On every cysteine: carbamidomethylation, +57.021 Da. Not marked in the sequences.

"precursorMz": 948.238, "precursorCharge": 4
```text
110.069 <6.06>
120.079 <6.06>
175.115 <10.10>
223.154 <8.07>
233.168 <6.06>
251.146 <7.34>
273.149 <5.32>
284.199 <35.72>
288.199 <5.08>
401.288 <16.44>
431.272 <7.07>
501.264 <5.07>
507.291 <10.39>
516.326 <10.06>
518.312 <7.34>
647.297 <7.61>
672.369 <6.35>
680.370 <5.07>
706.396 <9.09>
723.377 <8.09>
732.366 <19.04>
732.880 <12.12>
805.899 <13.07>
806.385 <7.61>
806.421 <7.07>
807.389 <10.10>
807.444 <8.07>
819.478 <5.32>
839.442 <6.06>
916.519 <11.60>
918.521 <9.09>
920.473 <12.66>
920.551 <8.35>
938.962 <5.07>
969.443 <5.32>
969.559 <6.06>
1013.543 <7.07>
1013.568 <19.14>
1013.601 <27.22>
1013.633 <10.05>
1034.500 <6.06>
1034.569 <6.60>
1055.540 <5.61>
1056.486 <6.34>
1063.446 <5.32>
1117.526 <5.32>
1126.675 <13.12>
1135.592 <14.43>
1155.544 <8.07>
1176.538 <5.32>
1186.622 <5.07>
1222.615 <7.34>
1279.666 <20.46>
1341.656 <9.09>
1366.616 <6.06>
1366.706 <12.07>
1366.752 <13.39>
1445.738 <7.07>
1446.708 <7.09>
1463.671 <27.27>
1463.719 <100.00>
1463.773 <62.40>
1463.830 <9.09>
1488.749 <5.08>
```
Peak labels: 518.31 (y(4)), 706.40 (y(6) +ST), 819.48 (y(7) +L), 916.52 (y(8) +P), 1013.57 (y(9) +P), 507.29 (y(9)(2+)), 1126.68 (y(10) +L), 251.15 (y(4)-NH3(2+)), 110.07 (immonium H), 120.08 (immonium F)
Rank 1: VNYSGGVSSGLIGATNLNHNFNCSTVLPPLSTPFVR
Confidence: 60%
Also possible: n/a
Neutral mass: 3788.923 Da

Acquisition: Sample species: Bacillus thuringiensis. Sample conditions: strain: CT-43. Digest: trypsin.